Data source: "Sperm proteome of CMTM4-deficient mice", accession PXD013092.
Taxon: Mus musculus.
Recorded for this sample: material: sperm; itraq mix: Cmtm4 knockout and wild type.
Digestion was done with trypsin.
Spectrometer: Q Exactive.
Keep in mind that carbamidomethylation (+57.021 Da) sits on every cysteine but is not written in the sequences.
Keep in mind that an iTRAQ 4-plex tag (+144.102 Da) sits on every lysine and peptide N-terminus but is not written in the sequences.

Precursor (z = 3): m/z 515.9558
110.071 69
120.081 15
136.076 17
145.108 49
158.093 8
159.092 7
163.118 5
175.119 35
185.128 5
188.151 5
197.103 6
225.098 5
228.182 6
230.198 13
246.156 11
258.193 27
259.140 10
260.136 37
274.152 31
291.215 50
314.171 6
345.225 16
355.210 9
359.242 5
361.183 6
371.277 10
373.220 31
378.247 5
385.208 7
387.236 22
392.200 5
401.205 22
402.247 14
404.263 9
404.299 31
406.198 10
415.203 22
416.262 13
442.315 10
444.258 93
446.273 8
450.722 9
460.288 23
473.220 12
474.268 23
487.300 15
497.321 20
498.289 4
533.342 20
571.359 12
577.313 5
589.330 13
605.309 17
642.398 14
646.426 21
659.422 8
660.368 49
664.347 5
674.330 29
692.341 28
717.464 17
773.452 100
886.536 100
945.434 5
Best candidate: ESLMSHAIELK [99%]
Chemical formula: C62[13C]6H116N16[15N]2O20S; Calculated monoisotopic mass: 1544.8476 Da; Protein: Phospholipase A-2-activating protein (Plaa, P27612)
Fragment matches: 291.215 (y_1), 404.299 (y_2), 533.342 (y_3), 646.426 (y_4), 717.464 (y_5), 274.152 (b_1), 361.183 (b_2), 474.268 (b_3), 605.309 (b_4), 692.341 (b_5), 415.203 (b_6++), 450.722 (b_7++), 674.330 (b_5-H2O), 406.198 (b_6-H2O++), 246.156 (a_1), 446.273 (a_3), 577.313 (a_4), 664.347 (a_5), 314.171 (internal AIE), 110.071 (immonium H), 145.108 (tag ion)